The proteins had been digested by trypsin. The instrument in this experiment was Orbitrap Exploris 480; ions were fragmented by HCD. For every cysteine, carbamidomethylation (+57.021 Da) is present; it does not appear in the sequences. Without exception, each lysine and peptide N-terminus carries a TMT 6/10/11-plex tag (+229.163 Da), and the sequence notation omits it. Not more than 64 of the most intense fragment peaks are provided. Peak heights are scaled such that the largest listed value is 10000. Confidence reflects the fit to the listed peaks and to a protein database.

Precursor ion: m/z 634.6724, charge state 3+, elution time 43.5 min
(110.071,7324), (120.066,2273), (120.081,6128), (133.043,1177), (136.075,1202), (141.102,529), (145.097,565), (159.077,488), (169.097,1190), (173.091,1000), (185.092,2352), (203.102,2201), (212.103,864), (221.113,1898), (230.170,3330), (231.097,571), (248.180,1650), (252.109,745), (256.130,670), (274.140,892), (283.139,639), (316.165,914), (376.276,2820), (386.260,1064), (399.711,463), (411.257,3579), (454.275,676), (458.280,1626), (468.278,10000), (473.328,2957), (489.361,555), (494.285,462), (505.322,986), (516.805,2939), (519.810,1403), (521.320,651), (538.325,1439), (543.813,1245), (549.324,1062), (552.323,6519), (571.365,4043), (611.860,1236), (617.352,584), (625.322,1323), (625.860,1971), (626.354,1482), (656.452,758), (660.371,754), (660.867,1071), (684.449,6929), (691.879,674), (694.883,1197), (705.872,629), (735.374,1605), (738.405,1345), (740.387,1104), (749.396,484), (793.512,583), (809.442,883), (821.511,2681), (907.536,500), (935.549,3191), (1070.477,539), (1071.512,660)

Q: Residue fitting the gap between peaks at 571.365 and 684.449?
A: Delta = 113.084; match: leucine or isoleucine (L/I) (residue mass 113.084).

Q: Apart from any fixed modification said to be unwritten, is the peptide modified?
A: None to report.

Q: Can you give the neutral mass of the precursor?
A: 1900.995 Da, calculated as (m/z − 1.00728) × 3.

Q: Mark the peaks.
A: 120.066 (y1 +T), 221.113 (y2 +T), 458.280 (b2 +VE), 571.365 (b3 +L), 684.449 (b4 +L), 821.511 (b5 +H), 411.257 (b5²⁺), 935.549 (b6 +N), 468.278 (b6²⁺), 516.805 (b7²⁺ +P), 552.323 (b8²⁺ +A), 625.860 (b9²⁺ +F), 705.872 (b10²⁺ +C), 749.396 (b11²⁺ +S), 203.102 (y2-H2O), 274.140 (y3-H2O), 543.813 (b8-NH3²⁺), 740.387 (b11-H2O²⁺), 656.452 (a4), 793.512 (a5), 141.102 (int. PA-CO), 145.097 (int. AT-CO), 169.097 (int. PA), 173.091 (int. AT), 212.103 (int. NP), 252.109 (int. HN), 283.139 (int. NPA), 316.165 (int. PAF), 110.071 (imm. H), 120.081 (imm. F), 133.043 (imm. C(cam)), 230.170 (cleaved tag)

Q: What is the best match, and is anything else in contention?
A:
- VELLHNPAFCSLATT, near certain, 99%

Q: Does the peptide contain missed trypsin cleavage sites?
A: There are none.

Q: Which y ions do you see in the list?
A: y1 and y2.